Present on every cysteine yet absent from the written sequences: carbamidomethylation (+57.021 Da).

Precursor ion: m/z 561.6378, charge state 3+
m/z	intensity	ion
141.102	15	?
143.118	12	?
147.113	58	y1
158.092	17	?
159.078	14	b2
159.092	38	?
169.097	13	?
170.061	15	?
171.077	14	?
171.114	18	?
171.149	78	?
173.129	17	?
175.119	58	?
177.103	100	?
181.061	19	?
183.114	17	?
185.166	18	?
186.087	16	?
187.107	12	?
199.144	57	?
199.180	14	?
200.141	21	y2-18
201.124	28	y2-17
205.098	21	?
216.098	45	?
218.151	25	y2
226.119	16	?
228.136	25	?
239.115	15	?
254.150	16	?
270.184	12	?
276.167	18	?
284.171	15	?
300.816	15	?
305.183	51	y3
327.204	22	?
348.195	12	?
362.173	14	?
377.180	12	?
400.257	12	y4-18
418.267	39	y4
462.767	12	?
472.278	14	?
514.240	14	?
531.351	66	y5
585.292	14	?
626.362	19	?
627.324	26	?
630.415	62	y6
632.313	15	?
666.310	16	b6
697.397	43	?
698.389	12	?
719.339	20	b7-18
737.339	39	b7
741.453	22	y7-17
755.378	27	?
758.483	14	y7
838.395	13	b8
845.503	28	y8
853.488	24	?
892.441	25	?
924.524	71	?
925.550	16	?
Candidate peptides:
1) TGDKYTATSQVLLSAK (confidence 99%)
Modified residues: none
Molecular formula: C73H123N19O26
Theoretical neutral mass: 1681.8887 Da
Explained intensity: 32%
Cleavages seen: 11 of 15
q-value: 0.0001
Precursor neutral mass: 1681.892 Da

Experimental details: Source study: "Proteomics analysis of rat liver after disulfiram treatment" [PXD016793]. The sample analysed here came from Rattus norvegicus. Conditions of this sample: strain: Sprague-Dawley; material: liver; treatment: disulfiram; dose: 100 mg/kg body weight; medium: standard diet; time: 12 weeks. Digestion was done with trypsin. Mass spectrometer Q Exactive, fragmentation HCD.